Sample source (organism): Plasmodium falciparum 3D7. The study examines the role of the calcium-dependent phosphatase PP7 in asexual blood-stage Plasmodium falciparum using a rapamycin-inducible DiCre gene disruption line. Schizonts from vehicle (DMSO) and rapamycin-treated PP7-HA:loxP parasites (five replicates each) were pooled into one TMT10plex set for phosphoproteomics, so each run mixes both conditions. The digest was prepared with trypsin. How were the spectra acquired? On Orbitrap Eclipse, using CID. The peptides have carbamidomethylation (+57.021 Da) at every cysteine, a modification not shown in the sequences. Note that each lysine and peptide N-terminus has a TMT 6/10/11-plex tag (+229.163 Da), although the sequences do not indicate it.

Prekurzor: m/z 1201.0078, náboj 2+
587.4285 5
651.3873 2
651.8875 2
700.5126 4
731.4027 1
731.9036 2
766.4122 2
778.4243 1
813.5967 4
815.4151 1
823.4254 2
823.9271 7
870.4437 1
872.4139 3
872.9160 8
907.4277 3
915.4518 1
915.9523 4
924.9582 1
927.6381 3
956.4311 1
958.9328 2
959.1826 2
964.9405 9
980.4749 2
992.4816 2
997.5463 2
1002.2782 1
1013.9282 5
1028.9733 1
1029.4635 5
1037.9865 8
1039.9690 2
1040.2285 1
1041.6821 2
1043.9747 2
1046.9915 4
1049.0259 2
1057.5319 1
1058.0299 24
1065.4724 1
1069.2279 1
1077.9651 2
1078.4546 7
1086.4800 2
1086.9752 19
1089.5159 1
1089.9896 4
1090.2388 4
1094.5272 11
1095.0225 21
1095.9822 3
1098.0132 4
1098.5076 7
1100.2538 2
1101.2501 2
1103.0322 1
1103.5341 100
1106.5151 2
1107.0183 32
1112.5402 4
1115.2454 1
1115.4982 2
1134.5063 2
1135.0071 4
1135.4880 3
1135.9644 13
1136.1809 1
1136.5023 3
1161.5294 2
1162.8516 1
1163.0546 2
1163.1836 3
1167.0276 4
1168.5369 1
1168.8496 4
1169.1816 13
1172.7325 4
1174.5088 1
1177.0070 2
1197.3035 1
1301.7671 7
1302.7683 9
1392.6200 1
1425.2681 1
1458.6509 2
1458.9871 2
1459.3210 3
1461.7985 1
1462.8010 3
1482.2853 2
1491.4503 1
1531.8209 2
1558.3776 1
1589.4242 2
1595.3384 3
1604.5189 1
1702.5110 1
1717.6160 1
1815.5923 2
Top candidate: KIINNMECS(ph)DS(ph)DEDI (0.90)
Modified residues: phosphorylation on S9 and phosphorylation on S11
Molecular formula: C86[13C]8H157N21[15N]2O41P2S2
Mass error: -0.9 ppm
Matched intensity: 12%
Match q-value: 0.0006
Protein: Phosducin-like protein 2, putative (PF3D7_1036700, A0A143ZZR4)
Taxon: Plasmodium falciparum
Measured neutral mass: 2400.001 Da
Order not fixed by the main ion series: S9-D10, S11-I15
What each peak is: y8 = 1100.25, b1 = 587.43, b2 = 700.51, b3 = 813.60, b4 = 927.64, b5 = 1041.68, b6 = 1172.73, b7 = 1301.77, b7^2+ = 651.39, b8 = 1461.80, b8^2+ = 731.40, b10^2+ = 872.41, y8-98 = 1002.28, b10-98^2+ = 823.43, b14-98^2+ = 1086.48, b7^2+ isotope = 651.89, b8^2+ isotope = 731.90, y8 isotope = 1101.25, b7 isotope = 1302.77